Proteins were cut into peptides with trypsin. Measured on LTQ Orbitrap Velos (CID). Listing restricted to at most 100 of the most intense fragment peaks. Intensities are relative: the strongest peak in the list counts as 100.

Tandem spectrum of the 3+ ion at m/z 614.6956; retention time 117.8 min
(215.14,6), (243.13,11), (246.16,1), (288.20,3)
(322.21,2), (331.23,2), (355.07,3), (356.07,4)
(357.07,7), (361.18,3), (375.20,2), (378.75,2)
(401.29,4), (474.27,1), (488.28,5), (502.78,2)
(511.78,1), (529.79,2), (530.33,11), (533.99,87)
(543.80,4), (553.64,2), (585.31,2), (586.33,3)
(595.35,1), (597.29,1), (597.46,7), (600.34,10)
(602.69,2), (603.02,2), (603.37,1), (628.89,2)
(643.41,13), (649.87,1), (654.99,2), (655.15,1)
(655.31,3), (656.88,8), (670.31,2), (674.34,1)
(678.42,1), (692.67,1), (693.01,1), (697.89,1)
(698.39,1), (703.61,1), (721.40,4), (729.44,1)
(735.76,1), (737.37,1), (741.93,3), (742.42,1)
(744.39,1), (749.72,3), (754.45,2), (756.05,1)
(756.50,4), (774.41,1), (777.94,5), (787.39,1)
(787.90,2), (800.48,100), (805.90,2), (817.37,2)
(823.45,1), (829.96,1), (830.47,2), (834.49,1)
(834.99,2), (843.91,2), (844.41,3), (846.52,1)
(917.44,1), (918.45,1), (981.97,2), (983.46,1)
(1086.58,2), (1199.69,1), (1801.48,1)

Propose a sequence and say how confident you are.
{"LQ(+0.98)PFVSAKDVILELLR": "98%"}

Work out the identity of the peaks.
215.14,a2
243.13,b2
288.20,y2
322.21,y5^2+
378.75,y6^2+
401.29,y3
530.33,y4
533.99,y14^3+
543.80,b10^2+
600.34,b11^2+
628.89,y11^2+
643.41,y5
656.88,b12^2+
678.42,y12^2+
721.40,b13^2+
744.39,b7
756.50,y6
777.94,b14^2+
800.48,y14^2+
834.49,b15^2+
834.99,b15^2+ isotope
1086.58,b10